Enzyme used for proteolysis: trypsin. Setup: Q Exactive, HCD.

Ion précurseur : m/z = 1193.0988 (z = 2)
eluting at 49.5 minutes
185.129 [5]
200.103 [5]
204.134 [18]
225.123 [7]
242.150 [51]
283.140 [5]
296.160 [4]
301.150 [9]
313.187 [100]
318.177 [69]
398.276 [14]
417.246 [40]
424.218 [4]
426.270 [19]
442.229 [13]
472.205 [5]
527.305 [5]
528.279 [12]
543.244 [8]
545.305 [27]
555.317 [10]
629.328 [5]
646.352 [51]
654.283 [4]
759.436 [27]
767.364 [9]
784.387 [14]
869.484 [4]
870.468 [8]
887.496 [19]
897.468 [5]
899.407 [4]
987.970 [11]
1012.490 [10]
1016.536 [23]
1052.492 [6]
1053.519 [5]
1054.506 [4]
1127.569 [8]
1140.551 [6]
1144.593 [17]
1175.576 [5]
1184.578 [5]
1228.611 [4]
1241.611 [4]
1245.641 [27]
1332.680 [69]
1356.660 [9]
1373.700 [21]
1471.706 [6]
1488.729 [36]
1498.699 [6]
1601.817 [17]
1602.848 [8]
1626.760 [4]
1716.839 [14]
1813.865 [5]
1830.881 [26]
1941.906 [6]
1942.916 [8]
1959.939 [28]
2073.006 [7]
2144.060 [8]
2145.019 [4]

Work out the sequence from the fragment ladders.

The neutral mass calculated from the precursor m/z 1193.0988 and charge 2+ is 2384.183 Da.

From the C-terminus, the y series, with water plus one proton (19.018) as its origin:
y2 204.134: +185.116 = a gap that may be G + K (this step gives no order)
y3 318.177: +114.043 = N
y4 417.246: +99.069 = V
y5 545.305: +128.059 = Q
y6 646.352: +101.047 = T
y7 759.436: +113.084 = L/I
y8 887.496: +128.060 = Q
y9 1016.536: +129.040 = E
y10 1144.593: +128.057 = Q
y11 1245.641: +101.048 = T
y12 1373.700: +128.059 = Q
y13 1488.729: +115.029 = D
y14 1601.817: +113.088 = L/I
y15 1716.839: +115.022 = D
y16 1830.881: +114.042 = N
y17 1959.939: +129.058 = E
y18 2073.006: +113.067 = L/I
y19 2144.060: +71.054 = A
What remains between the final y ion and the whole peptide (MH+)? 241.13 = a gap that may be L/I + Q (this step gives no order)

b series | from N-terminus | start H+ (1.007):
b2 242.150: +241.143 = a gap that may be L/I + Q (this step gives no order)
b3 313.187: +71.037 = A
b4 426.270: +113.083 = L/I
b5 555.317: +129.047 = E
b7 784.387: +229.070 = a gap that may be D + N (this step gives no order)
b8 897.468: +113.081 = L/I
b9 1012.490: +115.022 = D
b10 1140.551: +128.061 = Q
b11 1241.611: +101.060 = T
b13 1498.699: +257.088 = a gap that may be C(+57.02) + P, or E + Q (this step gives no order)
b14 1626.760: +128.061 = Q

From these steps alone: <241.143>ALENDLDQTQEQLTQVN<185.116>. L is written for L/I.

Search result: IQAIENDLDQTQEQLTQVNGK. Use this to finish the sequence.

IQ weighs 241.143, for the gap of 241.143.
GK weighs 185.116, for the gap of 185.116.
The peptide's calculated mass is 2384.182 Da.

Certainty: 99%
Peak annotations:
* 185.129 = internal-AI
* 200.103 = internal-QA
* 204.134 = y2
* 225.123 = b2-NH3
* 242.150 = b2
* 296.160 = b3-NH3
* 301.150 = y3-NH3
* 313.187 = b3
* 318.177 = y3
* 398.276 = a4
* 417.246 = y4
* 426.270 = b4
* 442.229 = internal-QAIE
* 472.205 = internal-IEND
* 528.279 = y5-NH3
* 545.305 = y5
* 555.317 = b5
* 629.328 = y6-NH3
* 646.352 = y6
* 759.436 = y7
* 767.364 = b7-NH3
* 784.387 = b7
* 869.484 = y8-H2O
* 870.468 = y8-NH3
* 887.496 = y8
* 897.468 = b8
* 1012.490 = b9
* 1016.536 = y9
* 1127.569 = y10-NH3
* 1140.551 = b10
* 1144.593 = y10
* 1184.578 = p-NH3++
* 1228.611 = y11-NH3
* 1241.611 = b11
* 1245.641 = y11
* 1373.700 = y12
* 1471.706 = y13-NH3
* 1488.729 = y13
* 1498.699 = b13
* 1601.817 = y14
* 1626.760 = b14
* 1716.839 = y15
* 1813.865 = y16-NH3
* 1830.881 = y16
* 1941.906 = y17-H2O
* 1942.916 = y17-NH3
* 1959.939 = y17
* 2073.006 = y18
* 2144.060 = y19